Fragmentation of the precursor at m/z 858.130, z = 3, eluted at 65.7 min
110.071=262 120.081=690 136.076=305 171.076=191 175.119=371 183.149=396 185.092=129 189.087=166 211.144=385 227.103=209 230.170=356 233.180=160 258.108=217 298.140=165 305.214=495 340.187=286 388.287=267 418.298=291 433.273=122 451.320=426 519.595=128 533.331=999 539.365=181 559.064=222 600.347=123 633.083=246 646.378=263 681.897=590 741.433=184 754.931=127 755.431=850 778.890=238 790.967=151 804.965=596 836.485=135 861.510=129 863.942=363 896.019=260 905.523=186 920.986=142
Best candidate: [+304.2071]-QEAK[+304.2071]PEAFVLSPLEMSST, 0.90
Theoretical neutral mass: 2571.3751 Da
Bond coverage: 7 of 17
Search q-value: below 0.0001
Taxon: Homo sapiens
Measured neutral mass: 2571.368 Da
Residues the ladder does not order: E2-K4, P5-E6, S11-T18
Ion assignments: Imm-F 120.08; y2-H2O 189.09; internal PEA 298.14; whole tag 305.21; internal PLE 340.19; b1 433.27; b4^2 533.33; b6^2 646.38; b7^2 681.90; b8^2 755.43; b9^2 804.97; b10^2 861.51; b11-H2O^2 896.02

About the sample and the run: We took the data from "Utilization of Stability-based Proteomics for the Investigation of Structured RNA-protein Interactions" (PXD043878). Sample organism: Homo sapiens. Protease: trypsin. Fragmentation by HCD; spectra measured on Orbitrap Exploris 480.